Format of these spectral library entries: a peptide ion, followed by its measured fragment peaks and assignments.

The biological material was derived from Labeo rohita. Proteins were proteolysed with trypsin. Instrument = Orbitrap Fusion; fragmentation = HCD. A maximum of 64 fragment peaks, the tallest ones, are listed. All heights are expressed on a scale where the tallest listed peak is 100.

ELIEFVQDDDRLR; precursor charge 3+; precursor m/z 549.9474
pk 102.054 8 <a1> / pk 110.071 6 / pk 120.080 45 <imm F> / pk 129.101 45 / pk 130.086 6 / pk 136.075 20 / pk 143.117 21 / pk 147.112 16
pk 159.091 8 / pk 163.085 7 / pk 173.127 19 / pk 173.474 100 / pk 175.118 20 <y1> / pk 181.096 10 / pk 183.148 6 / pk 187.143 8
pk 191.081 8 / pk 197.127 16 / pk 201.122 18 / pk 215.137 49 <a2> / pk 219.147 10 / pk 222.653 5 <y3 2+> / pk 225.122 11 <b2-H2O> / pk 227.102 6
pk 243.132 33 <b2> / pk 245.127 6 / pk 246.179 13 / pk 256.163 12 / pk 276.169 9 / pk 277.116 7 <int EF> / pk 280.165 6 <y4 2+> / pk 294.179 15
pk 304.163 28 / pk 337.681 7 <y5 2+> / pk 338.206 8 <b3-H2O> / pk 339.201 6 / pk 403.232 9 / pk 407.261 11 / pk 426.242 11 / pk 444.298 6 <y3>
pk 450.708 6 <y7-NH3 2+> / pk 459.223 14 <y7 2+> / pk 467.228 7 / pk 477.238 15 / pk 494.683 6 / pk 506.331 39 / pk 508.756 25 <y8 2+> / pk 528.295 7
pk 532.305 7 / pk 547.294 5 / pk 582.291 46 <y9 2+> / pk 617.351 12 / pk 619.323 8 / pk 633.331 13 / pk 637.806 22 <y10-H2O 2+> / pk 646.361 7
pk 646.811 65 <y10 2+> / pk 703.353 49 <y11 2+> / pk 709.352 8 / pk 780.421 24 / pk 856.415 6 / pk 860.388 7 / pk 900.400 6 / pk 1277.217 6
Estimated confidence: 99%

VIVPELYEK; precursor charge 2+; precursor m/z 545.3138
pk 102.054 4 <imm E> / pk 120.079 7 / pk 129.101 11 <y1-H2O> / pk 130.085 4 <y1-NH3> / pk 136.074 8 <imm Y> / pk 141.101 12 / pk 143.117 9 / pk 147.111 6 <y1>
pk 169.096 14 / pk 169.132 13 / pk 171.111 6 / pk 173.471 15 / pk 175.117 11 / pk 185.144 3 / pk 185.163 98 <a2> / pk 187.142 7
pk 197.127 14 / pk 199.179 6 / pk 201.121 4 / pk 213.158 85 <b2> / pk 227.101 8 <int PE> / pk 227.173 5 / pk 234.122 5 / pk 240.131 5
pk 252.133 4 / pk 268.163 4 / pk 270.143 10 / pk 312.225 4 <b3> / pk 340.184 18 <int PEL> / pk 351.199 3 / pk 361.215 8 / pk 383.226 3
pk 389.699 26 <y6 2+> / pk 409.215 3 / pk 439.219 15 <y3> / pk 466.760 3 / pk 475.250 5 / pk 476.246 7 / pk 487.272 14 / pk 496.278 28
pk 503.245 7 <int PELY> / pk 508.283 8 / pk 531.280 7 / pk 552.297 14 <y4> / pk 553.307 4 / pk 563.275 6 / pk 587.829 4 / pk 609.329 31
pk 632.284 6 <int PELYE> / pk 681.339 7 <y5> / pk 699.323 8 / pk 722.412 18 / pk 731.383 6 / pk 770.353 5 / pk 775.421 4 / pk 778.389 100 <y6>
pk 823.458 31 / pk 830.463 4 / pk 859.453 3 <y7-H2O> / pk 876.479 7 / pk 877.457 48 <y7> / pk 894.494 42 / pk 990.549 4 <y8> / pk 991.544 15
Estimated confidence: 99%